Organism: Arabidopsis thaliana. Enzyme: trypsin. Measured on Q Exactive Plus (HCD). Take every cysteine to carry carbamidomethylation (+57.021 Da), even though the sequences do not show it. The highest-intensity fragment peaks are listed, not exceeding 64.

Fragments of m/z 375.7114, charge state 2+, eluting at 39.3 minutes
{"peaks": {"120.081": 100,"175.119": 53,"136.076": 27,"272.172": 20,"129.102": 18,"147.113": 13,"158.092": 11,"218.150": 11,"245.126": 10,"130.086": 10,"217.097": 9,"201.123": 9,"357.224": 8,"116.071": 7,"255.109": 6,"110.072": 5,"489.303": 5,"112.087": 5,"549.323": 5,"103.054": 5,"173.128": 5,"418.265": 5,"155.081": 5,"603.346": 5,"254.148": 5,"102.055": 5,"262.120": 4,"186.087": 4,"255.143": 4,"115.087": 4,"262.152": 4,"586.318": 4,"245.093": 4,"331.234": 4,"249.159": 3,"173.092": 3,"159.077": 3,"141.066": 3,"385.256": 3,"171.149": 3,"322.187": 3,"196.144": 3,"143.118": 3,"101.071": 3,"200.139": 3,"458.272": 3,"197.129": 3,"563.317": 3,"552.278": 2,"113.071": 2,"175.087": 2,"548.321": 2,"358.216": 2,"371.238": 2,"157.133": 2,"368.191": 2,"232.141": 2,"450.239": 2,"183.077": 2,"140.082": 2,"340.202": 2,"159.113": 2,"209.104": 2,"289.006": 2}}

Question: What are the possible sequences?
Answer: FNASLAK
P(correct): 0.99
Competing matches: none found

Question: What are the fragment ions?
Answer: 120.081 [F immonium], 129.102 [y1-H2O], 130.086 [y1-NH3], 147.113 [y1], 200.139 [y2-H2O], 201.123 [y2-NH3], 218.150 [y2], 245.093 [b2-NH3], 262.120 [b2], 331.234 [y3], 418.265 [y4], 489.303 [y5], 586.318 [y6-NH3], 603.346 [y6]

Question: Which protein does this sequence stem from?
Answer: MAR-binding filament-like protein 1 (MFP1, Q9LW85), residues 288 to 294; number of other genes with the same peptide: 3.

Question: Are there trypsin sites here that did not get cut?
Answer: None.

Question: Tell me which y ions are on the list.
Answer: y1, y2, y3, y4, y5 and y6.